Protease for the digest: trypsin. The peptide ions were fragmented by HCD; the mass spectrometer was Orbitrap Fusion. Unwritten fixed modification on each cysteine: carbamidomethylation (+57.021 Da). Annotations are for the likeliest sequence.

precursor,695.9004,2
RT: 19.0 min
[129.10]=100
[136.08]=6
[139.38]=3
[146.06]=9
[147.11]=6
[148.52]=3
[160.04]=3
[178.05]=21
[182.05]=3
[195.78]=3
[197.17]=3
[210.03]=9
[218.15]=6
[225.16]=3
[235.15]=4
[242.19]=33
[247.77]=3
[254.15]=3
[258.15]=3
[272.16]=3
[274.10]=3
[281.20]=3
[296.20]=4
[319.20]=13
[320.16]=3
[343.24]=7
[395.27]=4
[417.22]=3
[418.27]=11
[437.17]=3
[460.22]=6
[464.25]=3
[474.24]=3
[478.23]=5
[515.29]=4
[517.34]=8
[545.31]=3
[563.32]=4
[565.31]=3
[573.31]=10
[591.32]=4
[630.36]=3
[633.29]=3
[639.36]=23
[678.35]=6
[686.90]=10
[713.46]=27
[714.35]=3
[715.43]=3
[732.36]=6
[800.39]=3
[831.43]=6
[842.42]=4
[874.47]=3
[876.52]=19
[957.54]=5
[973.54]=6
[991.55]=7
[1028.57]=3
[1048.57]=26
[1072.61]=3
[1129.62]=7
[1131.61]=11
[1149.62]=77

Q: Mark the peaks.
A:
  147.11 y(1) +K
  218.15 y(2) +A
  319.20 y(3) +T
  418.27 y(4) +V
  517.34 y(5) +V
  713.46 y(7) +PV
  876.52 y(8) +Y
  991.55 y(9) +D
  1048.57 y(10) +G
  1149.62 y(11) +T
  639.36 y(12)²⁺ +K
  242.19 b(2) +LK
  343.24 b(3) +T
  515.29 b(5) +GD
  678.35 b(6) +Y
  874.47 b(8) +PV
  973.54 b(9) +V
  1072.61 b(10) +V
  129.10 y(1)-H2O
  1131.61 y(11)-H2O
  630.36 y(12)-H2O²⁺
  225.16 b(2)-NH3
  686.90 precursor-H2O²⁺
  254.15 internal-VTA-H2O
  272.16 internal-VTA
  274.10 internal-TGD
  296.20 internal-PVV
  395.27 internal-PVVV
  437.17 internal-TGDY
  136.08 immonium Y

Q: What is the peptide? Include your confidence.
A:
1) LKTGDYPVVVTAK (99%)

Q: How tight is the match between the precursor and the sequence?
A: The computed m/z is 695.9007; the error is therefore -0.4 ppm.

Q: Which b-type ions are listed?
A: b2, b3, b5, b6, b8, b9 and b10.

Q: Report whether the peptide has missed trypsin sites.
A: Cleavage did not occur after K2; the total is 1.